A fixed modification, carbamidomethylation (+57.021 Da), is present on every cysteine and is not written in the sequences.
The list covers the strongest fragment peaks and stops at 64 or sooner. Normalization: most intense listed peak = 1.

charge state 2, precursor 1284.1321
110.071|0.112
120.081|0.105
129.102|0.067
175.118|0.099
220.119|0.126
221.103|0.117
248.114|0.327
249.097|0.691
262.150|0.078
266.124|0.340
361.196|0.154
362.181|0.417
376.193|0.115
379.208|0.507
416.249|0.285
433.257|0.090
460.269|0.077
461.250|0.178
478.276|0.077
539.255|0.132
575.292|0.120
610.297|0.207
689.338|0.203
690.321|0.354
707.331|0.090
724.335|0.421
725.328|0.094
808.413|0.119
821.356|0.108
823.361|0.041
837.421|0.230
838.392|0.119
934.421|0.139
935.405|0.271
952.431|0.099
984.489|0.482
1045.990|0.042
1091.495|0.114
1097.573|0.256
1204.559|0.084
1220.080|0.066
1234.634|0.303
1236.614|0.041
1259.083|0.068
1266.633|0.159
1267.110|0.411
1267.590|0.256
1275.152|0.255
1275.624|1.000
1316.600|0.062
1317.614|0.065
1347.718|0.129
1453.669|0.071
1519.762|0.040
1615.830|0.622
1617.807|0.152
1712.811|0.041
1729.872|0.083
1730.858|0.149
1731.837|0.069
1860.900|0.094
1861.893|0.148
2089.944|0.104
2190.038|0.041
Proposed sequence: QHIVNDMNPGNLHLFINAYNSR, secure, 99%
Mods: none
Molecular formula: C112H171N35O33S
Precursor error: -0.1 ppm
Matched intensity: 76%
Source protein: Protein NDRG1 (NDRG1, Q92597)
Measured neutral mass: 2566.250 Da
Order not shown by the fragments: Q1-H2, N5-D6, P9-N11
Labelled peaks: y1 175.118, y2 262.150, y3 376.193, y4 539.255, y5 610.297, y6 724.335, y7 837.421, y8 984.489, y9 1097.573, y10 1234.634, y11 1347.718, y14 1615.830, y14^2 808.413, y15 1729.872, y16 1860.900, b2 266.124, b3 379.208, b4 478.276, b7 838.392, b8 952.431, b2-H2O 248.114, b2-NH3 249.097, b3-H2O 361.196, b3-NH3 362.181, b4-H2O 460.269, b4-NH3 461.250, b5-NH3 575.292, b6-H2O 689.338, b6-NH3 690.321, b7-NH3 821.356, b8-H2O 934.421, b8-NH3 935.405, b12-NH3 1316.600, b13-NH3 1453.669, b15-H2O 1712.811, prec-NH3^2 1275.624, immonium H 110.071, immonium F 120.081, b12-NH3 isotope 1317.614, y16 isotope 1861.893

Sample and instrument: The material is from Homo sapiens. Sample details: run type: fraction series; strain: HCCLM3; material: cells; health: hepatocellular carcinoma; method: Q Exactive, data-dependent LC-MS/MS. Method used for fragmentation: HCD.